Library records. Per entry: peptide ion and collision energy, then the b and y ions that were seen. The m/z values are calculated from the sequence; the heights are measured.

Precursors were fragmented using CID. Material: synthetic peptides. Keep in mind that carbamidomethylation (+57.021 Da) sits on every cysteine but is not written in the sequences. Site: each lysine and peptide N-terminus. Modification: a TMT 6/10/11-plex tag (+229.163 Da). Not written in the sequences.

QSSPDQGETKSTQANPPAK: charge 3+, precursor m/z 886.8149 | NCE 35
-----
321.213 / 1 = y4++
358.229 / 7 = b1
376.276 / 6 = y1
445.261 / 4 = b2
447.313 / 3 = y2
532.293 / 10 = b3
544.366 / 11 = y3
641.418 / 77 = y4
744.373 / 38 = b5
750.451 / 3 = y10++
755.461 / 14 = y5
758.904 / 11 = b10++
800.975 / 7 = y11++
802.420 / 9 = b11++
826.498 / 9 = y6
852.944 / 9 = b12++
865.496 / 4 = y12++
872.431 / 9 = b6
894.007 / 2 = y13++
916.973 / 21 = b13++
929.453 / 1 = b7
952.492 / 22 = b14++
954.557 / 4 = y7
958.036 / 29 = y14++
1009.513 / 100 = b15++
1015.550 / 1 = y15++
1055.605 / 6 = y8
1058.495 / 10 = b8
1064.076 / 17 = y16++
1107.592 / 7 = y17++
1142.084 / 3 = b18++
1142.637 / 10 = y9
1151.108 / 15 = y18++
1159.543 / 3 = b9
-----

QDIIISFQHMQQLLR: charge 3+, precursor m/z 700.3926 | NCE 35
-----
288.203 / 9 = y2
358.229 / 5 = b1
401.287 / 10 = y3
473.256 / 43 = b2
527.285 / 4 = y8++
529.346 / 21 = y4
586.340 / 100 = b3
656.367 / 56 = b9++
657.404 / 89 = y5
721.887 / 27 = b10++
757.419 / 5 = y12++
785.916 / 13 = b11++
788.445 / 91 = y6
812.508 / 57 = b5
813.961 / 37 = y13++
849.945 / 20 = b12++
871.475 / 8 = y14++
899.540 / 31 = b6
906.487 / 45 = b13++
925.504 / 83 = y7
963.029 / 36 = b14++
1046.608 / 8 = b7
1053.562 / 22 = y8
1174.667 / 40 = b8
1200.631 / 8 = y9
1287.663 / 13 = y10
1400.747 / 3 = y11
-----

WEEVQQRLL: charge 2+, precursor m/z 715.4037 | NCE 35
-----
245.186 / 1 = y2
378.740 / 4 = y6++
401.287 / 3 = y3
416.250 / 15 = b1
529.346 / 7 = y4
545.292 / 29 = b2
593.314 / 100 = b7++
649.856 / 20 = b8++
657.404 / 10 = y5
674.335 / 51 = b3
756.473 / 35 = y6
773.403 / 37 = b4
885.515 / 32 = y7
901.462 / 35 = b5
1014.558 / 29 = y8
1029.520 / 12 = b6
-----

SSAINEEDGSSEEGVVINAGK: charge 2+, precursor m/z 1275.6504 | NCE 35
-----
376.276 / 4 = y1
404.234 / 3 = b2
433.297 / 15 = y2
475.271 / 10 = b3
504.334 / 14 = y3
588.355 / 18 = b4
618.377 / 32 = y4
702.398 / 12 = b5
731.461 / 24 = y5
830.530 / 25 = y6
831.441 / 24 = b6
860.434 / 2 = y15++
929.598 / 6 = y7
960.484 / 17 = b7
986.620 / 25 = y8
1074.037 / 4 = y19++
1075.510 / 100 = b8
1115.662 / 14 = y9
1117.553 / 2 = y20++
1132.532 / 6 = b9
1219.564 / 11 = b10
1244.705 / 24 = y10
1306.596 / 3 = b11
1331.737 / 8 = y11
1418.769 / 7 = y12
1435.639 / 9 = b12
1475.790 / 78 = y13
1564.681 / 22 = b13
1590.817 / 10 = y14
1621.703 / 5 = b14
1719.860 / 9 = y15
1720.771 / 25 = b15
1819.839 / 18 = b16
1848.902 / 4 = y16
1932.924 / 20 = b17
1962.945 / 10 = y17
-----

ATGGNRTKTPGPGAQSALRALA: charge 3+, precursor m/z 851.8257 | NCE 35
-----
301.207 / 10 = b1
393.725 / 7 = b6++
402.255 / 7 = b2
430.277 / 7 = y4
459.276 / 7 = b3
516.298 / 3 = b4
527.804 / 3 = y11++
543.361 / 7 = y5
604.841 / 14 = y13++
614.398 / 34 = y6
622.877 / 28 = b8++
630.341 / 14 = b5
655.365 / 17 = y14++
673.401 / 38 = b9++
701.430 / 17 = y7
721.928 / 3 = b10++
750.438 / 41 = b11++
786.442 / 14 = b6
798.965 / 28 = b12++
829.489 / 24 = y8
833.994 / 10 = y15++
862.994 / 14 = b14++
884.518 / 21 = y16++
887.490 / 7 = b7
900.526 / 10 = y9
927.023 / 21 = b15++
957.548 / 14 = y10
962.568 / 17 = y17++
970.539 / 21 = b16++
1006.058 / 31 = b17++
1019.590 / 7 = y18++
1048.100 / 17 = y19++
1054.600 / 52 = y11
1062.600 / 28 = b18++
1076.611 / 31 = y20++
1111.622 / 17 = y12
1127.135 / 100 = y21++
1140.651 / 17 = b19++
1176.169 / 24 = b20++
1208.675 / 97 = y13
1309.722 / 17 = y14
1345.795 / 7 = b9
-----

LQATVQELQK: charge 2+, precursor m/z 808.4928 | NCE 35
-----
343.254 / 25 = b1
376.276 / 100 = y1
471.313 / 42 = b2
487.298 / 38 = y6++
504.334 / 24 = y2
542.350 / 25 = b3
617.418 / 40 = y3
643.398 / 29 = b4
742.466 / 28 = b5
746.461 / 25 = y4
870.525 / 20 = b6
874.520 / 37 = y5
973.588 / 26 = y6
999.567 / 33 = b7
1074.636 / 29 = y7
1112.651 / 19 = b8
1145.673 / 35 = y8
1240.710 / 27 = b9
1273.731 / 32 = y9
-----